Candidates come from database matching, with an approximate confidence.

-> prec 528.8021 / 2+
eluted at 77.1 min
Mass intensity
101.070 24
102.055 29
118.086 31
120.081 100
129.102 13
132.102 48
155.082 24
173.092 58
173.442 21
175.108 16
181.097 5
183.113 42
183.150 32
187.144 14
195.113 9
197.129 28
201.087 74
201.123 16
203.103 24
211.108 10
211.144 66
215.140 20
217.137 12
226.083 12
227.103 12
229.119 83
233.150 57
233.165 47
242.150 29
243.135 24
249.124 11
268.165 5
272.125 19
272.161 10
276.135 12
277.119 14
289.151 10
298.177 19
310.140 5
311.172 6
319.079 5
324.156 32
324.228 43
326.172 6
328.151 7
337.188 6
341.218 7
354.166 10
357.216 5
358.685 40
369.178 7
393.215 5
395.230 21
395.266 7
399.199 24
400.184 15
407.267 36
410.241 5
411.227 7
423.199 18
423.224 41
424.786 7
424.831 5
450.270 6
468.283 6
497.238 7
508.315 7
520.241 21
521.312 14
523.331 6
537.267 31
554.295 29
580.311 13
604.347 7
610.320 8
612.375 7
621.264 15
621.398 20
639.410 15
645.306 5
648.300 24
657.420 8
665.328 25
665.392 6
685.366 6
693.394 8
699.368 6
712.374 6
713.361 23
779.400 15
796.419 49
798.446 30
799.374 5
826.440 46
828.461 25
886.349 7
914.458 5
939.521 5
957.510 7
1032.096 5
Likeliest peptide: AEAQPLLTTL
Conf.: 99%
Modifications: none | Molecular formula: C47H81N11O16 | Error: +3.2 ppm | Matched intensity: 19% | Bond coverage: 7 of 9 | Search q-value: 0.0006 | Source protein: Zinc finger protein PLAGL2 (PLAGL2, Q9UPG8) | Position in protein: 444-453
Peak labels:
* 101.070 = Imm-Q
* 102.055 = Imm-E
* 132.102 = y1
* 173.092 = a2
* 201.087 = b2
* 215.140 = y2-H2O
* 233.150 = y2
* 272.125 = b3
* 400.184 = b4
* 497.238 = b5
* 610.320 = b6
* 639.410 = y6-H2O
* 657.420 = y6

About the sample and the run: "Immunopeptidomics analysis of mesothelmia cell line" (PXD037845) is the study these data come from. The biological source of the sample is Homo sapiens. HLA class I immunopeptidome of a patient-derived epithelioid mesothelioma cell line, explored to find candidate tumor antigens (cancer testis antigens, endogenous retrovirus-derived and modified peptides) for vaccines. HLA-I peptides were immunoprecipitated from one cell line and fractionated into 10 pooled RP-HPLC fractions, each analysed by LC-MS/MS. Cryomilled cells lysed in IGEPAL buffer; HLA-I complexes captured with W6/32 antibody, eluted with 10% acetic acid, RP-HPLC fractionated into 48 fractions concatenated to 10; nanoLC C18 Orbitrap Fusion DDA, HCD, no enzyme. The workflow contained no protease digestion step. The spectra were recorded on Orbitrap Fusion.